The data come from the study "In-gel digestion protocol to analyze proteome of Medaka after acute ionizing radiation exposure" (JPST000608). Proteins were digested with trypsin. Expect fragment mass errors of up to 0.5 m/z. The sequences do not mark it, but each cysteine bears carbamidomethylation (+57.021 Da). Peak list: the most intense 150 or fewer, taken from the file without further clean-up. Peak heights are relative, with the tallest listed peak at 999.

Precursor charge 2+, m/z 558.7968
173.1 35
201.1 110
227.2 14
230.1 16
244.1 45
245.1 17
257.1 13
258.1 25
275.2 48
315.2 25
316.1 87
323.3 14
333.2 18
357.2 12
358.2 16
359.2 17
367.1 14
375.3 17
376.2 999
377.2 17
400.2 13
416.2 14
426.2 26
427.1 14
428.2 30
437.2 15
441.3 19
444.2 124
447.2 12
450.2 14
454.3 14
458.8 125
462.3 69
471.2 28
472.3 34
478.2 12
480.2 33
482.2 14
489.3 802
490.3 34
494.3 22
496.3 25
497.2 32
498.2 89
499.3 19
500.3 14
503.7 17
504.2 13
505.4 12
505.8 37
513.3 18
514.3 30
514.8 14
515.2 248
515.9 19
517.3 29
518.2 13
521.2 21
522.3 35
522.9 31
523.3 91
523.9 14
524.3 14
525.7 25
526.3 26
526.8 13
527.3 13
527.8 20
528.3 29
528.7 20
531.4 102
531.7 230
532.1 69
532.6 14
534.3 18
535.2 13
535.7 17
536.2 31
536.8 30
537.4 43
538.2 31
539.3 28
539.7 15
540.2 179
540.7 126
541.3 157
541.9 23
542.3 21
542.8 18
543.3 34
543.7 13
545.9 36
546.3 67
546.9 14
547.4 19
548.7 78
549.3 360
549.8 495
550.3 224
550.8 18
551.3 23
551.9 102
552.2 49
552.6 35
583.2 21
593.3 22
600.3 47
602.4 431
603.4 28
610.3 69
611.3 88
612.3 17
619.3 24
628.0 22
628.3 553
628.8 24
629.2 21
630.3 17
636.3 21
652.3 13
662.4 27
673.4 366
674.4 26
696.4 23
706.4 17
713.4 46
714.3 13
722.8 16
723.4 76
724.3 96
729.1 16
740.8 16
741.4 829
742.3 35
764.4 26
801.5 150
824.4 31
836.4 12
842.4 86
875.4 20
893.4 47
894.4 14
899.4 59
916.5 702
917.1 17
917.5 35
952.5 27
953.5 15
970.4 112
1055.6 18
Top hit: AEDQAIITQK
Posterior probability: 99%
Modifications: none; Intensity explained: 65%; Bonds covered: 9 of 9; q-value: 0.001; Neutral mass: 1115.579 Da
Interpreted peaks: a(2) = 173.1; b(2) = 201.1; y(2)-NH3 = 258.1; y(2) = 275.2; b(3) = 316.1; y(3) = 376.2; y(3) iso1 = 377.2; b(4)-H2O = 426.2; b(4) = 444.2; y(8)++ = 458.8; y(4)-NH3 = 472.3; y(4) = 489.3; y(4) iso1 = 490.3; b(5)-H2O = 497.2; b(5)-NH3 = 498.2; b(5)-NH3 iso1 = 499.3; b(5) = 515.2; y(9)++ = 523.3; p-H2O++ = 549.8; a(6) = 600.3; y(5) = 602.4; y(5) iso1 = 603.4; b(6)-H2O = 610.3; b(6)-NH3 = 611.3; b(6)-NH3 iso1 = 612.3; b(6) = 628.3; y(6) = 673.4; y(6) iso1 = 674.4; a(7) = 713.4; b(7)-H2O = 723.4; b(7)-NH3 = 724.3; b(7) = 741.4; b(7) iso1 = 742.3; y(7) = 801.5; b(8)-H2O = 824.4; b(8) = 842.4; y(8) = 916.5; b(9)-H2O = 952.5; b(9) = 970.4